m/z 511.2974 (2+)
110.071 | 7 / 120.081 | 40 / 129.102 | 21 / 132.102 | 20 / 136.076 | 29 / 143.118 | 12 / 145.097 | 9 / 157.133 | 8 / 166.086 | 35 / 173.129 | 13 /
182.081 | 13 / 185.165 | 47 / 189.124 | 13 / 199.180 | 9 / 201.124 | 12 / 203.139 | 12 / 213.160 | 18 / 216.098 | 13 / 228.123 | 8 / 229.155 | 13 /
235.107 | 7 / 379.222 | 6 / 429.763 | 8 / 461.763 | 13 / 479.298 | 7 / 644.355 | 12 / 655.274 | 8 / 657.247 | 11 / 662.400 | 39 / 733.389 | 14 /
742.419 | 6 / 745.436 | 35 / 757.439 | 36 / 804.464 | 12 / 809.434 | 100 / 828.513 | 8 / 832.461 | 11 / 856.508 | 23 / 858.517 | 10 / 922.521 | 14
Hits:
  VLM[Oxidation]ARLGVF (confidence 99%)
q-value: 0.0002
Protein match: Protein transport protein Sec23B (SEC23B, Q15437)
Species: Homo sapiens
Order not shown by the fragments: A4-G7
Assigned peaks: 120.08 = immonium F, 166.09 = y1, 185.17 = a2, 213.16 = b2, 379.22 = b7^2, 429.76 = y8-CH4SO^2, 461.76 = y8^2, 479.30 = p-CH4SO^2, 662.40 = y6, 745.44 = y7-CH4SO, 757.44 = b7, 809.43 = y7, 828.51 = a8, 856.51 = b8, 858.52 = y8-CH4SO, 922.52 = y8

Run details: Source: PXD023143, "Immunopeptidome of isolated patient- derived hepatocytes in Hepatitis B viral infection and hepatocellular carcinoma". The sample was prepared from Homo sapiens. Conditions of this sample: extract: HLA-I bound peptides (immunoprecipitation). The peptides under study were measured in the absence of a protease digestion step. MS/MS on Orbitrap Fusion Lumos, fragmentation by HCD.